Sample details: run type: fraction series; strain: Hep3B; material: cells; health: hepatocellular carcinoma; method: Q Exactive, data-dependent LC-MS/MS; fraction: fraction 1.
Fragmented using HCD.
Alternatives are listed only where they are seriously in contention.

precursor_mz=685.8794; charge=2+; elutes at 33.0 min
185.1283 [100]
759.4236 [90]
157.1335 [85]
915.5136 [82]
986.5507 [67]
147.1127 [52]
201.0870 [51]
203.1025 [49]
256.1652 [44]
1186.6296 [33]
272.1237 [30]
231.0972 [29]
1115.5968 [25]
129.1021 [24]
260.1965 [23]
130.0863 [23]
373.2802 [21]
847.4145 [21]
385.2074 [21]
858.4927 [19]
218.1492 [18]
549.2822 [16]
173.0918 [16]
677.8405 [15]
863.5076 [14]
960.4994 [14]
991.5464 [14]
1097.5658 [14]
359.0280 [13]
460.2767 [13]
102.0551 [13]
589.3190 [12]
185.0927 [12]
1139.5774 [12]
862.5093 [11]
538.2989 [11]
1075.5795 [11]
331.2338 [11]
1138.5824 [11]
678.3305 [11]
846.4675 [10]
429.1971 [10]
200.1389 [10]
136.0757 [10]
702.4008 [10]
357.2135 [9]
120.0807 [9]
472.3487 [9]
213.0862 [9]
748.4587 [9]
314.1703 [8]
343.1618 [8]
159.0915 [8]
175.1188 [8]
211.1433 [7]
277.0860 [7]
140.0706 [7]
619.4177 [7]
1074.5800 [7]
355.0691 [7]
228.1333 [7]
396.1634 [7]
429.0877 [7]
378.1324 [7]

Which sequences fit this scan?
ALAEAGVGLEEIAK
Estimated probability: 0.99

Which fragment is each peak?
| m/z | ion |
|---|---|
| 102.0551 | Imm-E |
| 129.1021 | y1-H2O |
| 130.0863 | y1-NH3 |
| 147.1127 | y1 |
| 157.1335 | a2 |
| 173.0918 | int AE-CO |
| 185.1283 | b2 |
| 200.1389 | y2-H2O |
| 201.0870 | int AE |
| 218.1492 | y2 |
| 228.1333 | int AGV |
| 256.1652 | b3 |
| 272.1237 | int AEA |
| 314.1703 | int LAE |
| 331.2338 | y3 |
| 357.2135 | a4 |
| 385.2074 | b4 |
| 429.1971 | int GLEE |
| 460.2767 | y4 |
| 589.3190 | y5 |
| 702.4008 | y6 |
| 759.4236 | y7 |
| 858.4927 | y8 |
| 915.5136 | y9 |
| 986.5507 | y10 |
| 1115.5968 | y11 |
| 1186.6296 | y12 |